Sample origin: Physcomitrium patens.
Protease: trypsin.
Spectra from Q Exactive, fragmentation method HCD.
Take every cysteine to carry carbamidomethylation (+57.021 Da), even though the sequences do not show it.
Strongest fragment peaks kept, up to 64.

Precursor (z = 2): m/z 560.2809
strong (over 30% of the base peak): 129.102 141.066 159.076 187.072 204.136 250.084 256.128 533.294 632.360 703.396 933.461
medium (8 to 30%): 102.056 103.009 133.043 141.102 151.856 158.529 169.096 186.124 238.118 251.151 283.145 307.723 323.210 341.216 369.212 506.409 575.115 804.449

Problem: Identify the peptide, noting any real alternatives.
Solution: GEETAVSLEGK (prob. 0.99)

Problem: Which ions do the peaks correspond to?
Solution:
102.056 → immonium E
129.102 → y1-H2O
159.076 → a2
186.124 → y2-H2O
187.072 → b2
204.136 → y2
533.294 → y5
632.360 → y6
703.396 → y7
804.449 → y8

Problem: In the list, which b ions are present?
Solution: b2.

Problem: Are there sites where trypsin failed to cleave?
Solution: No.

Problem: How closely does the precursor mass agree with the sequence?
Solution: The m/z should be 560.2800 in theory, so the error is +1.5 ppm.

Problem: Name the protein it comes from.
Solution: protein disulfide-isomerase (LOC112281717, A0A2K1KP63), residues 297 to 307.